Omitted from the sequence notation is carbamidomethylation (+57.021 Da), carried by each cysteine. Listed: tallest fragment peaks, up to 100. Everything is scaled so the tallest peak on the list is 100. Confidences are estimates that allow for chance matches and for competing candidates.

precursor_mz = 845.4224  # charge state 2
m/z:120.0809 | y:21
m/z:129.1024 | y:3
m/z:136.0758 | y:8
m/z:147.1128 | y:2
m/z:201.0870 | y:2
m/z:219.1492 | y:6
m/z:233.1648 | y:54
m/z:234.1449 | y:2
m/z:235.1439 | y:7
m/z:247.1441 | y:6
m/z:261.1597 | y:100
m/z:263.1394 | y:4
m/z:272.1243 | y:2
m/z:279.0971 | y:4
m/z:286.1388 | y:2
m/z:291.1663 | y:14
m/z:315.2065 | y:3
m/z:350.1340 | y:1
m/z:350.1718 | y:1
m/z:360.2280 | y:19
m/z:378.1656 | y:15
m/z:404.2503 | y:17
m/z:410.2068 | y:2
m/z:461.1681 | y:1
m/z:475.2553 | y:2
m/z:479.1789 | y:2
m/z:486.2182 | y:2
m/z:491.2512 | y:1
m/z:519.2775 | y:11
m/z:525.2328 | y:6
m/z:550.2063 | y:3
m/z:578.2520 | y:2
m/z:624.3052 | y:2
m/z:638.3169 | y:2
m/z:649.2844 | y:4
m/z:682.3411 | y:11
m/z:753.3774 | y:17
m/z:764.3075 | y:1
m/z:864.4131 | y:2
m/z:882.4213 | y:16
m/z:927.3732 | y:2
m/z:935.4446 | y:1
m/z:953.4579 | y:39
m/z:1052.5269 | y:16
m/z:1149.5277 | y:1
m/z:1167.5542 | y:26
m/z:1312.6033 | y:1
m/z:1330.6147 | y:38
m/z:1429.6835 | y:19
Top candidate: IFVYDVAEAYDIGSK
Estimated confidence: secure
Molecular formula: C79H116N16O25
Theoretical neutral mass: 1688.8298 Da
Bonds covered: 13 of 14
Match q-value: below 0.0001
Protein match: Nitrogen regulatory protein P-II (NVIE_014570, A0A060HJJ5)
Position in protein: 93-107
Residues the ladder does not order: I1-F2
Ion assignments: Imm-F (120.0809) | y1-18 (129.1024) | Imm-Y (136.0758) | y1 (147.1128) | internal-AE (201.0870) | internal-FV-28 (219.1492) | a2 (233.1648) | y2 (234.1449) | internal-VY-28 (235.1439) | internal-FV (247.1441) | b2 (261.1597) | internal-VY (263.1394) | internal-AEA (272.1243) | internal-YD (279.0971) | internal-DVA (286.1388) | y3 (291.1663) | internal-AYD (350.1340) | b3 (360.2280) | internal-VYD (378.1656) | y4 (404.2503) | internal-FVY (410.2068) | internal-EAYD (479.1789) | y5 (519.2775) | internal-FVYD (525.2328) | b5 (638.3169) | y6 (682.3411) | y7 (753.3774) | y8-18 (864.4131) | y8 (882.4213) | y9-18 (935.4446) | y9 (953.4579) | y10 (1052.5269) | y11 (1167.5542) | y12-18 (1312.6033) | y12 (1330.6147) | y13 (1429.6835)

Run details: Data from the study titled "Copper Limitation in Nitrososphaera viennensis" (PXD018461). The sample is from Nitrososphaera viennensis EN76. Experimental condition: strain: EN76; material: cells; treatment: copper limitation (TETA chelator); time: 13 days; extract: TRIzol protein extract. The peptides result from digestion with trypsin. Instrument for these spectra: Q Exactive Plus. Peaks come from MaxQuant's processed lists, in which most multiply charged fragments are given as 1+.